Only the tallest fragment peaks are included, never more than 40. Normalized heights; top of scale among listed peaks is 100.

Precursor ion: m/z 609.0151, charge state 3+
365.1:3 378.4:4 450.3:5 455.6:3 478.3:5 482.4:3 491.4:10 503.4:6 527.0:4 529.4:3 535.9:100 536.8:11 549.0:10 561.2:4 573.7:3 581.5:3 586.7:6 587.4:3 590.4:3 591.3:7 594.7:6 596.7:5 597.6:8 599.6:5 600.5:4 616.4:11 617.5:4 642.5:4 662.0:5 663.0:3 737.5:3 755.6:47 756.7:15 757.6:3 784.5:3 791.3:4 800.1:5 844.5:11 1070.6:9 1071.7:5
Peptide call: ILKGELTPEDIINELK (confident)
Modifications: none | Theoretical neutral mass: 1824.0244 Da | Precursor error: -0.5 ppm | Intensity explained: 67% | Bonds covered: 6 of 15 | Neutral mass: 1824.023 Da
Matched peaks: {"b9++": 491.4, "y4": 503.4, "y9++": 535.9, "b10++": 549.0, "y5": 616.4, "y5 iso1": 617.5, "b12++": 662.0, "b7-H2O": 737.5, "b7": 755.6, "b7 iso1": 756.7, "y14++": 800.1, "y7": 844.5, "y9": 1070.6, "y9 iso1": 1071.7}

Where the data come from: Organisms in this study: Bathymodiolus thermophilus and Bathymodiolus azoricus. Sample conditions: material: gill tissue. The protease used was trypsin. Fragment m/z values are accurate only to about 0.5.